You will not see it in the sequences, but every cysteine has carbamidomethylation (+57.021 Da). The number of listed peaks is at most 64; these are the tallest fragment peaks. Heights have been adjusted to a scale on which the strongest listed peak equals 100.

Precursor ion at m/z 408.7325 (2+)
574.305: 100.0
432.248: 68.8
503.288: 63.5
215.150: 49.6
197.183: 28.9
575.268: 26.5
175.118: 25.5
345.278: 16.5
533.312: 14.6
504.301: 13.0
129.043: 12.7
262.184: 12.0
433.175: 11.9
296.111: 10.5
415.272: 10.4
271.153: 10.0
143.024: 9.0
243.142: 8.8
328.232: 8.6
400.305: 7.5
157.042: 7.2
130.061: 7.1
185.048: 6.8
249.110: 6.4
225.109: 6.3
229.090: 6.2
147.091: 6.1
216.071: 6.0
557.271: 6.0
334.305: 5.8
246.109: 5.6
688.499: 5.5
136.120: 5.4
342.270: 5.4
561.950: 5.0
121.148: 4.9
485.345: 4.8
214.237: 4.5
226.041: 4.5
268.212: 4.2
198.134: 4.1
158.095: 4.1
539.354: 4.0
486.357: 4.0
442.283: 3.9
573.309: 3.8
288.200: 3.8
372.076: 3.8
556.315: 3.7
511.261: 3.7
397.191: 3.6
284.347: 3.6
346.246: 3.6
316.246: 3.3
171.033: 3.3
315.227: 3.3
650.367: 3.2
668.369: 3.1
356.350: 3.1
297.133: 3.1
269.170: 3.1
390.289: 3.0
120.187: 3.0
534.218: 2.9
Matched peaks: 158.095 (y1-NH3) | 175.118 (y1) | 243.142 (y5-H2O++) | 288.200 (y2) | 432.248 (y4) | 503.288 (y5) | 556.315 (y6-H2O)
Putative peptide: ELAASGLR, 99%
Elemental formula: C34H61N11O12; Matched intensity: 25%; Bonds covered: 4 of 7

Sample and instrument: The sample comes from Arabidopsis thaliana. Sample details: treatment: CLE45 peptide; material: roots; dose: 20 nM; time: 3 h treatment; extract: anti-GFP immunoprecipitate, gel lane 15-250 kDa. Proteins were subjected to digestion with trypsin. Measured on Orbitrap Fusion.